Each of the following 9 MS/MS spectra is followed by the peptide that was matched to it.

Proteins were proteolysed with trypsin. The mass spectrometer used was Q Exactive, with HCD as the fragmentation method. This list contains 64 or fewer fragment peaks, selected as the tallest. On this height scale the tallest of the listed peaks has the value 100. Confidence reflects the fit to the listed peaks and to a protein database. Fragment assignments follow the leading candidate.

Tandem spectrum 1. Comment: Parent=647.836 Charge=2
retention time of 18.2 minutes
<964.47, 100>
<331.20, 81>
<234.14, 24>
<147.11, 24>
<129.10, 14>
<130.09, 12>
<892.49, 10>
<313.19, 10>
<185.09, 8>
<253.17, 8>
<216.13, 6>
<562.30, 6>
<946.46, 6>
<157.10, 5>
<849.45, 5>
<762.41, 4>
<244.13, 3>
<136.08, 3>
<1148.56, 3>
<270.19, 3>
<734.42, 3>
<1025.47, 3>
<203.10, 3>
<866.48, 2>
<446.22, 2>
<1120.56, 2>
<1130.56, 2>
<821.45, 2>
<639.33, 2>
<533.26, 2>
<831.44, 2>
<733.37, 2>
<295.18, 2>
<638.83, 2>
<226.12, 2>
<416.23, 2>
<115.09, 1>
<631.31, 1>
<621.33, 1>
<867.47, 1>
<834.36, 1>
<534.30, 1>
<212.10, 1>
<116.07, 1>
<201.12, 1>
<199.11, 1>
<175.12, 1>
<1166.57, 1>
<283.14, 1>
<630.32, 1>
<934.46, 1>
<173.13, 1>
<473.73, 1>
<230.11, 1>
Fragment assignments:
y1: 147.11
y2: 234.14
y3: 331.20
y4: 446.22
y5: 533.26
y7: 733.37
y9: 1025.47
b2: 270.19
b4: 562.30
b6: 762.41
b7: 849.45
b8: 964.47
b10: 1148.56
y1-H2O: 129.10
y1-NH3: 130.09
y2-H2O: 216.13
y3-H2O: 313.19
b2-NH3: 253.17
b3-NH3: 416.23
b5-H2O: 631.31
b7-H2O: 831.44
b8-H2O: 946.46
b8-H2O^2+: 473.73
a4: 534.30
a6: 734.42
a7: 821.45
a10: 1120.56
precursor-H2O^2+: 638.83
int PS-CO: 157.10
int SL-CO: 173.13
int PS: 185.09
int SL: 201.12
imm Y: 136.08
precursor-H2O^2+ 13C: 639.33
Sequences that fit: {"IRYESLSDPSK": "firm"}

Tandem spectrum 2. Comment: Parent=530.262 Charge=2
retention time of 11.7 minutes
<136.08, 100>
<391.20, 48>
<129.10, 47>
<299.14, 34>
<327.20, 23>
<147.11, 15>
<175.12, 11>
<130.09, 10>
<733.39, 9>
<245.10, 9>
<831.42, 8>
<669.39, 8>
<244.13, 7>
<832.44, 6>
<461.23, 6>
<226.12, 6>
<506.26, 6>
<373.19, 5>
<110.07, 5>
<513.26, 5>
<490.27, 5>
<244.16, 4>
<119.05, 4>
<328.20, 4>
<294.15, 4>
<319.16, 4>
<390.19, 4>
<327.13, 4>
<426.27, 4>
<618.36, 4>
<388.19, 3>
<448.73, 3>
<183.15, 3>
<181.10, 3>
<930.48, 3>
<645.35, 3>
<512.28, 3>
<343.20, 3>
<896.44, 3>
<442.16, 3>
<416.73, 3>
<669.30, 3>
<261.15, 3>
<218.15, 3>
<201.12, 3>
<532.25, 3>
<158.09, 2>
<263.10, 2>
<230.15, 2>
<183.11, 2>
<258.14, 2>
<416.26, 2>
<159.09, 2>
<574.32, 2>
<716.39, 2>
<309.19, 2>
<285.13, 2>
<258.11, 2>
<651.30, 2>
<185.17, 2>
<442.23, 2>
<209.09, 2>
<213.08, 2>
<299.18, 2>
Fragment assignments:
y1: 147.11
y2: 294.15
y3: 391.20
y4: 490.27
y5: 618.36
y6: 733.39
y7: 896.44
y7^2+: 448.73
b2: 327.13
b3: 442.16
y1-H2O: 129.10
y1-NH3: 130.09
y2-CH4SO: 230.15
y3-CH4SO: 327.20
y3-H2O: 373.19
y4-CH4SO: 426.27
y6-CH4SO: 669.39
y7-CH4SO^2+: 416.73
b5-H2O: 651.30
a2: 299.14
int DK: 244.13
int PM(ox): 245.10
int DKV: 343.20
int YDKV: 506.26
imm Y: 136.08
Sequences that fit: {"YYDKVPM(ox)K": "firm"}

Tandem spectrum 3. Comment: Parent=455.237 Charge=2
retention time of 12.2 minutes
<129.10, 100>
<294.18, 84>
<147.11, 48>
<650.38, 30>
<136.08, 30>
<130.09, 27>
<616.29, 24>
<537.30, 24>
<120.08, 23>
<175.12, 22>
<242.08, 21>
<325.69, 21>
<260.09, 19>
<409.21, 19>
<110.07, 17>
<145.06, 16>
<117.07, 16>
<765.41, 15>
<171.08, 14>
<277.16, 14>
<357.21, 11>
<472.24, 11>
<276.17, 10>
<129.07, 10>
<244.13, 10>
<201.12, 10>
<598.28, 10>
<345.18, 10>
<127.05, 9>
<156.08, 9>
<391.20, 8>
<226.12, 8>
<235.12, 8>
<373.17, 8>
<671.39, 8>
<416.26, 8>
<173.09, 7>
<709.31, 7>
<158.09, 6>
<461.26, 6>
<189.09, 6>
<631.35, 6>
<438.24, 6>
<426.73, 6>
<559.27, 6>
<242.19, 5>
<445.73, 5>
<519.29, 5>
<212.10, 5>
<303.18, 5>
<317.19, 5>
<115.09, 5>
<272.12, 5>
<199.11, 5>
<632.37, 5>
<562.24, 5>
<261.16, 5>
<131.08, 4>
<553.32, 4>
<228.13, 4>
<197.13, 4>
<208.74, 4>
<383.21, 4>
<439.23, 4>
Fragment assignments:
y1: 147.11
y2: 294.18
y3: 409.21
y4: 537.30
y5: 650.38
y6: 765.41
y6^2+: 383.21
y7^2+: 426.73
b2: 145.06
b3: 260.09
b4: 373.17
b6: 616.29
y1-H2O: 129.10
y1-NH3: 130.09
y2-H2O: 276.17
y3-H2O: 391.20
y4-H2O: 519.29
y5-H2O: 632.37
b2-H2O: 127.05
b3-H2O: 242.08
b6-H2O: 598.28
a2: 117.07
a4: 345.18
int IK: 242.19
int KD: 244.13
int DIK: 357.21
int DIKD: 472.24
imm F: 120.08
Sequences that fit: {"GSDIKDFK": "firm"}

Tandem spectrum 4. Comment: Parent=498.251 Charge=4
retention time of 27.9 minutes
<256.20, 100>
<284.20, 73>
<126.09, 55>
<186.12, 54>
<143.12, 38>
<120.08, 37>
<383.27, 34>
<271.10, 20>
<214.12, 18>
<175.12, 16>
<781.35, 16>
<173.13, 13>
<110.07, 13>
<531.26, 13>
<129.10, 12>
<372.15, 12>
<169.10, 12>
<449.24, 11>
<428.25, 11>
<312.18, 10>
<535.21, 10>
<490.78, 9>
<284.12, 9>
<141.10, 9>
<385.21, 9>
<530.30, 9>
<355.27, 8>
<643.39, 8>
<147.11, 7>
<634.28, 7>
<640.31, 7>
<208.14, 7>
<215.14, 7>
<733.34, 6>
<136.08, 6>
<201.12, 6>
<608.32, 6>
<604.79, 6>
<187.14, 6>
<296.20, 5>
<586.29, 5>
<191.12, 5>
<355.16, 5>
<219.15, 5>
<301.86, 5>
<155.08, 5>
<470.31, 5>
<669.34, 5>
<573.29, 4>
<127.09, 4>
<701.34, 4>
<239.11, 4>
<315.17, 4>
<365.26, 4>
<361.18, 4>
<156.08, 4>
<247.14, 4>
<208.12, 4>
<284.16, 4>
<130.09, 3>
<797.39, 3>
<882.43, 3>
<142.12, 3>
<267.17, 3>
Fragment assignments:
y1: 175.12
y2: 312.18
y3: 449.24
y4: 586.29
y5: 733.34
y8^2+: 531.26
y9^2+: 604.79
y10^2+: 640.31
b2: 215.14
b4: 428.25
y5-CH4SO: 669.34
y6-CH4SO: 797.39
b3-H2O: 296.20
a2: 187.14
imm H: 110.07
imm F: 120.08
Sequences that fit: {"ITVNPGEAFSLQM(ox)HHHR": "firm"}

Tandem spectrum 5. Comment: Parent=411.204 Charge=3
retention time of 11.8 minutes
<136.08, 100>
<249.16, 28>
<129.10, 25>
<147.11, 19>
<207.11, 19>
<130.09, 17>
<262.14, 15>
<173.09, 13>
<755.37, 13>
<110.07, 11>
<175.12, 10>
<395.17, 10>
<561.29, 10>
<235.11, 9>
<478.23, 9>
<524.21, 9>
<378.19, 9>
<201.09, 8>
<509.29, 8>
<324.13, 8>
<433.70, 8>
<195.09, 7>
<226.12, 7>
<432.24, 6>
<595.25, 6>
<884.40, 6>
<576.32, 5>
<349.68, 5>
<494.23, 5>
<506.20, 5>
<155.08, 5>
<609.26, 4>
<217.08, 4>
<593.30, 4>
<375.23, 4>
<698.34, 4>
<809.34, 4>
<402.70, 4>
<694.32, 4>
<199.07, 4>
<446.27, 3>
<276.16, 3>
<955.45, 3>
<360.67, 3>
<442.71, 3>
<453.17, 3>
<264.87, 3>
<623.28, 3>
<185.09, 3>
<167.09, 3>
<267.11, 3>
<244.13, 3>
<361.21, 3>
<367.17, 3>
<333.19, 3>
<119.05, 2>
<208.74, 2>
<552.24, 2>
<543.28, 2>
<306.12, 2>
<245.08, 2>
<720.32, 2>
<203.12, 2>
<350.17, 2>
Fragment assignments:
y1: 147.11
y2: 262.14
y3: 361.21
y4: 432.24
y5: 561.29
y6: 698.34
y6^2+: 349.68
y7: 755.37
y7^2+: 378.19
y8^2+: 442.71
y9: 955.45
y9^2+: 478.23
y1-H2O: 129.10
y1-NH3: 130.09
y2-H2O: 244.13
y5-H2O: 543.28
y8-H2O^2+: 433.70
a2: 249.16
int GH-CO: 167.09
int AE-CO: 173.09
int GH: 195.09
int AE: 201.09
int YA-CO: 207.11
int YA: 235.11
int HE: 267.11
int EGH-H2O: 306.12
int EGH: 324.13
int AEGH: 395.17
int EGHE: 453.17
imm H: 110.07
imm Y: 136.08
Sequences that fit: {"LYAEGHEAVDK": "firm"}

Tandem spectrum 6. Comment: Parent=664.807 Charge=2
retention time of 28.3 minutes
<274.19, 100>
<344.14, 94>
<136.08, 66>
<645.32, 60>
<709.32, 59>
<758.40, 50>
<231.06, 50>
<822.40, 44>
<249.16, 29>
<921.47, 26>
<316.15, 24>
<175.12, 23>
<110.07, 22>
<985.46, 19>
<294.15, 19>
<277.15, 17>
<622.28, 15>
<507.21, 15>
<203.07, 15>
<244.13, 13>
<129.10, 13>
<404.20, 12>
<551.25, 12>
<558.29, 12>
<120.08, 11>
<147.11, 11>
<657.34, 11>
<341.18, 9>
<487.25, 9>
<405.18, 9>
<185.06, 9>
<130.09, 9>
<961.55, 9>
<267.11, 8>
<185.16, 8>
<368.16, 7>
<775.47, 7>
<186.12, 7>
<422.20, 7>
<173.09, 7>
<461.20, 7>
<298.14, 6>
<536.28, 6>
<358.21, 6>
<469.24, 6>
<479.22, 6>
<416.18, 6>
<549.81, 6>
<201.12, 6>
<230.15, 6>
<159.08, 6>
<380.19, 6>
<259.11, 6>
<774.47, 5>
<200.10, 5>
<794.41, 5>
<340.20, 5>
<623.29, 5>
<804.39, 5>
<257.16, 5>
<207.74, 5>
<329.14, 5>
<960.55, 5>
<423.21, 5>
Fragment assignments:
y1: 147.11
y2: 294.15
y3: 422.20
y4: 551.25
y5: 622.28
y6: 709.32
y7: 822.40
y8: 985.46
b2: 231.06
b3: 344.14
b4: 507.21
y1-H2O: 129.10
y1-NH3: 130.09
y2-CH4SO: 230.15
y3-CH4SO: 358.21
y3-H2O: 404.20
y3-NH3: 405.18
y4-CH4SO: 487.25
y5-CH4SO: 558.29
y6-CH4SO: 645.32
y7-CH4SO: 758.40
y7-H2O: 804.39
y8-CH4SO: 921.47
a2: 203.07
a3: 316.15
a4: 479.22
int SA: 159.08
int LS: 201.12
int LY-CO: 249.16
int LY: 277.15
int AEQ: 329.14
int SAEQ: 416.18
imm Y: 136.08
Sequences that fit: {"DDLYLSAEQM(ox)K": "firm"}

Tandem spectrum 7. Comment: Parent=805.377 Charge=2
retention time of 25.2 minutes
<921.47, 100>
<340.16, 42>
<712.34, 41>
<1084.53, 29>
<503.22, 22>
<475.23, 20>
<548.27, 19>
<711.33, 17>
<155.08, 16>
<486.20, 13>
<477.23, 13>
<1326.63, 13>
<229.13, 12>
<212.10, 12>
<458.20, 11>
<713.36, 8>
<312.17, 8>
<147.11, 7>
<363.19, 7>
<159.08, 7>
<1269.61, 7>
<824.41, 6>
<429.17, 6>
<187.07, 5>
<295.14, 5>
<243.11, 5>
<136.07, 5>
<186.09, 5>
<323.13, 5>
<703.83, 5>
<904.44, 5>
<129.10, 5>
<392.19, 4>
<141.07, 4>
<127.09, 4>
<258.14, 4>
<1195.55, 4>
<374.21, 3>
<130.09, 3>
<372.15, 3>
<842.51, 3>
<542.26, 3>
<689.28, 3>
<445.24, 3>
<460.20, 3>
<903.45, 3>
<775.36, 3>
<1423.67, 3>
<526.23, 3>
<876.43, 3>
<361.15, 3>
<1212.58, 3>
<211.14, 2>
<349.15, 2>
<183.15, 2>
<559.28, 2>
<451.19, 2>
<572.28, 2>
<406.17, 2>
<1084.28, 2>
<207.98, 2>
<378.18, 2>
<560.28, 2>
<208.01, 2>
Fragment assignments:
y1: 147.11
y3: 363.19
y4: 477.23
y5: 548.27
y6: 711.33
y7: 824.41
y8: 921.47
y9: 1084.53
y10: 1212.58
y11: 1269.61
y12: 1326.63
y13: 1423.67
y13^2+: 712.34
b2: 187.07
b6: 526.23
b7: 689.28
y1-H2O: 129.10
y1-NH3: 130.09
y2-H2O: 258.14
y4-NH3: 460.20
y8-H2O: 903.45
y8-NH3: 904.44
y10-NH3: 1195.55
y13-NH3^2+: 703.83
b4-H2O: 323.13
a2: 159.08
int PG-CO: 127.09
int PG: 155.08
int PL-CO: 183.15
int GQ: 186.09
int PL: 211.14
int PGG: 212.10
int GGQ: 243.11
int PGGQ: 340.16
int GQY: 349.15
int YPL: 374.21
int GGQY: 406.17
int PLYA: 445.24
int PGGQY: 503.22
int PLYAN: 559.28
imm Y: 136.07
Sequences that fit: {"GEPGGQYPLYANSEK": "firm"}

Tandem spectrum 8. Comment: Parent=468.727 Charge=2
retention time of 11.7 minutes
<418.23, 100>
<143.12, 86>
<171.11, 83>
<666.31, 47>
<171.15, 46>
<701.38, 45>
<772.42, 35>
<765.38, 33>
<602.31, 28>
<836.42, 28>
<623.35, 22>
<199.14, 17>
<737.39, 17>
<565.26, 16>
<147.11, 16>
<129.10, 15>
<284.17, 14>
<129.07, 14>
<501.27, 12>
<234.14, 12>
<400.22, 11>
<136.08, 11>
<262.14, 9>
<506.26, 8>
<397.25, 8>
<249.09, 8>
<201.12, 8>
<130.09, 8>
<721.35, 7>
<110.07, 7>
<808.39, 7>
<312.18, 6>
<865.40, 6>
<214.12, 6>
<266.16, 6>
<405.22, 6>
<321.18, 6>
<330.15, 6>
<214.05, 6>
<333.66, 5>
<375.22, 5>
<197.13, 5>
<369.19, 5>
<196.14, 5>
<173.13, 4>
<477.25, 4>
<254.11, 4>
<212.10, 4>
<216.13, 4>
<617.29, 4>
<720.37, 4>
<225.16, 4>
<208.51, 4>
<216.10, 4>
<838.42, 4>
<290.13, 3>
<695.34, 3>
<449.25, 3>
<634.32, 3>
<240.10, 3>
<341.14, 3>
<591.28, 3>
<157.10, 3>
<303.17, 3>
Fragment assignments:
y1: 147.11
y2: 262.14
y3: 375.22
y4: 506.26
y5: 634.32
y6: 721.35
y7: 808.39
y8: 865.40
b2: 129.07
b3: 216.10
y1-H2O: 129.10
y1-NH3: 130.09
y5-NH3: 617.29
Sequences that fit: {"AGSSQMLDK": "good"}

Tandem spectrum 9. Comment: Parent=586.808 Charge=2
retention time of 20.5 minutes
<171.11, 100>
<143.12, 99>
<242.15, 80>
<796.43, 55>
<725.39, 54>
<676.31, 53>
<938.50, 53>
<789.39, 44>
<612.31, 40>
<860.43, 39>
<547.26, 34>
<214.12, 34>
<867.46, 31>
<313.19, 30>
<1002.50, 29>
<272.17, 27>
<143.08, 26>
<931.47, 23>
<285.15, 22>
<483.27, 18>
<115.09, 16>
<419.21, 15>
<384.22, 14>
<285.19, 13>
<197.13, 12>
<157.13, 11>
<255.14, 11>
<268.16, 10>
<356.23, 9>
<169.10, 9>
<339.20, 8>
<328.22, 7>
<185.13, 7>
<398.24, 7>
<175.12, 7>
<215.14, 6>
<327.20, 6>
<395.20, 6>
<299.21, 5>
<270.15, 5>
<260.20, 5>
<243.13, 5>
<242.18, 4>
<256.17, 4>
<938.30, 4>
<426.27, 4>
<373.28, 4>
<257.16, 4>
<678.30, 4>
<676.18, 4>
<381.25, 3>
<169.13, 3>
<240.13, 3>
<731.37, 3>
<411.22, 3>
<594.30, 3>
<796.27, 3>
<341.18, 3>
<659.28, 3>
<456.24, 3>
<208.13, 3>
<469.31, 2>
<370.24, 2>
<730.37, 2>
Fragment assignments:
y1: 175.12
y2: 272.17
y3: 419.21
y4: 547.26
y5: 676.31
y6: 789.39
y6^2+: 395.20
y7: 860.43
y8: 931.47
y9: 1002.50
b2: 171.11
b3: 242.15
b4: 313.19
b5: 384.22
y2-NH3: 255.14
y4-CH4SO: 483.27
y5-CH4SO: 612.31
y5-NH3: 659.28
y6-CH4SO: 725.39
y7-CH4SO: 796.43
y8-CH4SO: 867.46
y9-CH4SO: 938.50
a2: 143.12
a4: 285.19
a5: 356.23
int AA-CO: 115.09
int AA: 143.08
int AL-CO: 157.13
int AL: 185.13
int AAA: 214.12
int AAL: 256.17
int AAAL: 327.20
Sequences that fit: {"AVAAALEQM(ox)PR": "firm"}